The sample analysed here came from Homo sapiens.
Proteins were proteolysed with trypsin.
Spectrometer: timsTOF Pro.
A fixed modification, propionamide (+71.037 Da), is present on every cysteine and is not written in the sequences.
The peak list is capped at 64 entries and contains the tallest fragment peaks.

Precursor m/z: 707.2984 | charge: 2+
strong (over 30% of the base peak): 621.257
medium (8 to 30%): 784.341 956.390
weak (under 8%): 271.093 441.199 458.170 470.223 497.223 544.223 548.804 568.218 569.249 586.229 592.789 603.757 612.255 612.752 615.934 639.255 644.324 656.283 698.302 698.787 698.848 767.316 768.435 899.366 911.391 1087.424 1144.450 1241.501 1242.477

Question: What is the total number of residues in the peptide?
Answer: Number of residues: 13.

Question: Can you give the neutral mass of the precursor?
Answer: Subtract 1.00728 from the m/z and multiply the result by 2: 1412.582 Da.

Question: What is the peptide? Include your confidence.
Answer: TAPGMGDQSGCYR
How sure: 0.99
Could also be: none

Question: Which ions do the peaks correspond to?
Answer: 621.257 is y11^2, 956.390 is y8, 784.341 is y6, 1144.450 is y10, 1241.501 is y11, 458.170 is PGMGD internal, 569.249 is y4, 656.283 is y5, 1087.424 is y9, 899.366 is y7, 586.229 is PGMGDQ internal, 767.316 is y6-NH3, 698.302 is prec-H2O^2, 544.223 is y9^2, 639.255 is y5-NH3, 698.787 is prec-NH3^2, 497.223 is b6-H2O

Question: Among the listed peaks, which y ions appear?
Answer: y4, y5, y6, y7, y8, y9, y10 and y11.